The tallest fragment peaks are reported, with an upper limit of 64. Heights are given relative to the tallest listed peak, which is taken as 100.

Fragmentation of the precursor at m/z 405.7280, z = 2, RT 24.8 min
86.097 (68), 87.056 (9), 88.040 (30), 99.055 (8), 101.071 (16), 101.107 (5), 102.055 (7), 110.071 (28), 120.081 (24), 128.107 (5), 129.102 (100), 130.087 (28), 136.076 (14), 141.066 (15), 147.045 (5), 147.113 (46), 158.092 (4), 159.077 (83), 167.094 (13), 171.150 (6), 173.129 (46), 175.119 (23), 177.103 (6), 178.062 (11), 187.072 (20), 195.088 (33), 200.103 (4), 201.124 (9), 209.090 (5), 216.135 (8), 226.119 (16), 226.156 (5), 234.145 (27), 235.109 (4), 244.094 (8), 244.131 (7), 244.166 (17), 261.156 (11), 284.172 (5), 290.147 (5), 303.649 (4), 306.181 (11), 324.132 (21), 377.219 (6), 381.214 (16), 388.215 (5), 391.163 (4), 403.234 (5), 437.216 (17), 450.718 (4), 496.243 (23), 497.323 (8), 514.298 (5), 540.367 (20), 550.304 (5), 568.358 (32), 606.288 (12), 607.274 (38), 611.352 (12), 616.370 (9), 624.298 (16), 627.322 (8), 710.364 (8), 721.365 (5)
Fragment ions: 86.10 [immonium L/I], 87.06 [immonium N], 101.11 [immonium K], 102.06 [immonium E], 110.07 [immonium H], 129.10 [y1-H2O], 130.09 [y1-NH3], 147.11 [y1], 167.09 [a2], 195.09 [b2], 244.13 [y2-NH3], 244.17 [y4^2], 261.16 [y2], 324.13 [b3], 377.22 [y6^2], 437.22 [b4], 550.30 [b5], 616.37 [y5]
Candidate peptides:
  GHELLNK (99%)
Mass error: +2.3 ppm
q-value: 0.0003

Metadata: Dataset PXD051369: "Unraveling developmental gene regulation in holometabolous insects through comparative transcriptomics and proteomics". Species of origin: Bombyx mori. Sample conditions: material: whole animal; time: pupa, day 3 post-pupation; stage: pupa. Digestion enzyme: trypsin. Tandem mass spectra were obtained on Orbitrap Exploris 480 by means of HCD fragmentation.